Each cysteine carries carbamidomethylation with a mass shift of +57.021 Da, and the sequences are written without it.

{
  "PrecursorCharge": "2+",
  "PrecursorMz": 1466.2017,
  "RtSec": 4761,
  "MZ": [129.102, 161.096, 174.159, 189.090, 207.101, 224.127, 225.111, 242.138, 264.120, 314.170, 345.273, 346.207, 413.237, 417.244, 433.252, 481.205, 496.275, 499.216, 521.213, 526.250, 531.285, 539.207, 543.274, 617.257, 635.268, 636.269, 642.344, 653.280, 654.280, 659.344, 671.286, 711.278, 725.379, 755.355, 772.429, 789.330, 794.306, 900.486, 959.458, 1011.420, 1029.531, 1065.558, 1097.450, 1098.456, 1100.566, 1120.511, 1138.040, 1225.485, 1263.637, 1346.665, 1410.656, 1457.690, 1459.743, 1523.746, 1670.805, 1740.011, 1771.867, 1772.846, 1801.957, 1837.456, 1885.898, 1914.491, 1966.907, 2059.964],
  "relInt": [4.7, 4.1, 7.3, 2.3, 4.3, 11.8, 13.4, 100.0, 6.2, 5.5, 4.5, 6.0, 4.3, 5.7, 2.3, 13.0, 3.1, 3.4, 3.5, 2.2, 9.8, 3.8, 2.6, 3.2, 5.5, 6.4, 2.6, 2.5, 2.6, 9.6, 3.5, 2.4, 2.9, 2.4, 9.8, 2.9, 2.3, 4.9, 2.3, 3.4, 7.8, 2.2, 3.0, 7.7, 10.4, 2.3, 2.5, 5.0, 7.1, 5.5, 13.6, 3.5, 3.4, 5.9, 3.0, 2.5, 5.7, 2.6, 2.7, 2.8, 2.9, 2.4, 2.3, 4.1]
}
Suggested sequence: VDVVTGATESSNTFIM[+15.9949]YAEQLQNAAQK
Confidence: very high
PTMs: oxidation on M16; Molecular formula: C125H199N33O46S; Mass error: -2.7 ppm; Bonds covered: 19 of 26; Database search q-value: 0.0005; Measured neutral mass: 2930.389 Da
Annotated peaks:
| m/z | ion |
|---|---|
| 129.102 | y1-H2O |
| 314.170 | b3 |
| 346.207 | y3 |
| 413.237 | b4 |
| 417.244 | y4 |
| 496.275 | b5-H2O |
| 531.285 | y5 |
| 642.344 | b7 |
| 659.344 | y6 |
| 725.379 | b8-H2O |
| 772.429 | y7 |
| 900.486 | y8 |
| 959.458 | b10 |
| 1029.531 | y9 |
| 1100.566 | y10 |
| 1263.637 | y11 |
| 1346.665 | y12-CH4SO |
| 1410.656 | y12 |
| 1457.690 | parent-NH3 2+ |
| 1459.743 | y13-CH4SO |
| 1523.746 | y13 |
| 1670.805 | y14 |
| 1771.867 | y15 |
| 1885.898 | y16 |
| 2059.964 | y18 |

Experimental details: The sample: organism: Lactiplantibacillus plantarum; strain: PCM 2675; material: extracellular vesicles; medium: MRS agar. The enzyme used for digestion was trypsin. These spectra were measured on Q Exactive HF.